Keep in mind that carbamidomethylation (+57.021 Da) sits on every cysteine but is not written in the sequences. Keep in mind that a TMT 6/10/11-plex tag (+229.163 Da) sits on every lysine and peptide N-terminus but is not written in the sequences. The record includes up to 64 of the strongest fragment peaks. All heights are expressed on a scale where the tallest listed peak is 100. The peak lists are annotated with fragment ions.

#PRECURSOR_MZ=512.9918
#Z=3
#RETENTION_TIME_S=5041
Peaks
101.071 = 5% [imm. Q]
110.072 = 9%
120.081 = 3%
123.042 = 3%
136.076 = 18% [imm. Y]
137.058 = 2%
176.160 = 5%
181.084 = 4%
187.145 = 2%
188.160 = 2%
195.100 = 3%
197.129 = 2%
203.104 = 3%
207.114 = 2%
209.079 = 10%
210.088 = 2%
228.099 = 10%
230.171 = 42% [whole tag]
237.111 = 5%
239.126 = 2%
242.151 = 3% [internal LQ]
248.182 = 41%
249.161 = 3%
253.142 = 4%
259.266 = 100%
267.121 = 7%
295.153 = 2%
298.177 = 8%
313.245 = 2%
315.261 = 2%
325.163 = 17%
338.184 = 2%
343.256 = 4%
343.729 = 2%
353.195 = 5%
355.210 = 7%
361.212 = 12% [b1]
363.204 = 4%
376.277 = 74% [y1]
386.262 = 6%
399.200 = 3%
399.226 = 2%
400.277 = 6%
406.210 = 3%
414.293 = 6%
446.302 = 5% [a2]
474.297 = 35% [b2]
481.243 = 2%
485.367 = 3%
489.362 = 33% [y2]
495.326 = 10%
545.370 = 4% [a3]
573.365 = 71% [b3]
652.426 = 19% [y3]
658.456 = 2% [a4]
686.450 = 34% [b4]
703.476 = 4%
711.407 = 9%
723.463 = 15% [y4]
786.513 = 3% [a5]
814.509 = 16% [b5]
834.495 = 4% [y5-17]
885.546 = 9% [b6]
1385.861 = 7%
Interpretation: MIVLQAYIK (prob. 99%)
Chemical formula: C67[13C]8H127N13[15N]2O16S
Calculated monoisotopic mass: 1535.9515 Da
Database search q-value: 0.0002
Organism: Bacillus subtilis

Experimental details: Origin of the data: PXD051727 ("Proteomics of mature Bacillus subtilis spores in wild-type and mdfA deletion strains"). Biological source: Bacillus subtilis PY79. Proteins were subjected to digestion with trypsin. These spectra were measured on Orbitrap Fusion.